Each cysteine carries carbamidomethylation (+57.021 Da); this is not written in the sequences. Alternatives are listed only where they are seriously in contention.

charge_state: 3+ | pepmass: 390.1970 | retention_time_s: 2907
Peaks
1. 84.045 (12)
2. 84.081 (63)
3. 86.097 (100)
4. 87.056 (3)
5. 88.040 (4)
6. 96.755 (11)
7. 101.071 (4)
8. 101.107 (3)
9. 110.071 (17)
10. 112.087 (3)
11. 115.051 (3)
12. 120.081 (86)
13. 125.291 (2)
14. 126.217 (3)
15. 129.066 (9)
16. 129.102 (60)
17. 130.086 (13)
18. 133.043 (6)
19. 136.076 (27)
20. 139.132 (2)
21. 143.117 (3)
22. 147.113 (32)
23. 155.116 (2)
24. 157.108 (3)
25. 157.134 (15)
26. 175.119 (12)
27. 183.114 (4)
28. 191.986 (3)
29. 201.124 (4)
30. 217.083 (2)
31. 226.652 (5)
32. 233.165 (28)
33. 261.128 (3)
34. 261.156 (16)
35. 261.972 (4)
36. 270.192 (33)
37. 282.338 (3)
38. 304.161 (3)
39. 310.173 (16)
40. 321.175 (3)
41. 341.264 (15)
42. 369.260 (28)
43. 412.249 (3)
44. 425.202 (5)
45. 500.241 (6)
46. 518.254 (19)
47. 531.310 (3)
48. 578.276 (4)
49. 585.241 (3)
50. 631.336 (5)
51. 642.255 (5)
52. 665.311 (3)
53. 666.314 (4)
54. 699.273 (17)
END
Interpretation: RLVTGGCDYK
Probability: 0.99
Also possible: none
Elemental formula: C49H81N15O16S
Calculated mass: 1167.5706 Da
Precursor mass error: -1.3 ppm
Matched intensity: 60%
Bonds covered: 7 of 9
From protein: Protein SEC13 homolog (TRIADDRAFT_24138, B3RUX0)
Location: 179-188
Order not shown by the fragments: R1-L2, G6-C7
Fragment assignments: 84.081 = imm. K-NH3; 86.097 = imm. L/I; 87.056 = internal GG-CO; 88.040 = imm. D; 101.107 = imm. K; 112.087 = imm. R-NH3; 115.051 = internal GG; 129.102 = y_1-H2O; 130.086 = y_1-NH3; 133.043 = imm. C(cam); 136.076 = imm. Y; 147.113 = y_1; 183.114 = internal VT-H2O; 201.124 = internal VT; 226.652 = b_4-H2O++; 270.192 = b_2; 310.173 = y_2; 341.264 = a_3; 369.260 = b_3; 425.202 = y_3; 642.255 = y_5; 699.273 = y_6

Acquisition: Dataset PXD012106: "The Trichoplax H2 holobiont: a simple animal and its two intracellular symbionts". The biological source of the sample is Trichoplax sp. H2. Cleaved with trypsin. Instrument and fragmentation method: Q Exactive, HCD.